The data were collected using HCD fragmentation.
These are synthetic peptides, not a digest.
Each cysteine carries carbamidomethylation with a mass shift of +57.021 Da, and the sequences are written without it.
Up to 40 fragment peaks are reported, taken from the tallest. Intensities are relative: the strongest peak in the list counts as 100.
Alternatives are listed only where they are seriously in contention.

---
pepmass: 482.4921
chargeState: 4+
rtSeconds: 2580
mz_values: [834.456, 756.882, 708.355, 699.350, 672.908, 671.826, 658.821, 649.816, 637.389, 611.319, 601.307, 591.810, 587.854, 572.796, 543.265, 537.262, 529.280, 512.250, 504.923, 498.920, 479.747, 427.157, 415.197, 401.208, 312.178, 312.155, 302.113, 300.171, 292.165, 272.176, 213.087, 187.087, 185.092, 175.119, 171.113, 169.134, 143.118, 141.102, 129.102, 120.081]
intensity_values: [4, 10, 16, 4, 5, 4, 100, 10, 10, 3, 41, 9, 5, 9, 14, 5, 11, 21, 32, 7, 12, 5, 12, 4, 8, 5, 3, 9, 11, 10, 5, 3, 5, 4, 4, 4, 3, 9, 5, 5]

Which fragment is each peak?
| m/z | ion |
|---|---|
| 175.119 | y1+ +R |
| 312.178 | y2+ +H |
| 479.747 | y7++ |
| 529.280 | y8++ +V |
| 572.796 | y9++ +S |
| 601.307 | y10++ +G |
| 401.208 | y10+++ |
| 658.821 | y11++ +D |
| 708.355 | y12++ +V |
| 756.882 | y13++ +P |
| 504.923 | y13+++ |
| 543.265 | y14+++ +D |
| 300.171 | b2+ +LW |
| 415.197 | b3+ +D |
| 512.250 | b4+ +P |
| 611.319 | b5+ +V |
| 649.816 | y11-H2O++ |
| 699.350 | y12-H2O++ |
| 272.176 | a2+ |
| 185.092 | int DP-CO |
| 213.087 | int DP |
| 302.113 | int WD |
| 312.155 | int DPV |
| 120.081 | immonium F |

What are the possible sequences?
LWDPVDGSVVRDFEHR
Estimated probability: 99%

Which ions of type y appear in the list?
y1, y2, y7, y8, y9, y10, y11, y12, y13 and y14.

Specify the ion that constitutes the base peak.
m/z 658.821 = y11++; the last 11 residues (DGSVVRDFEHR), charge 2+.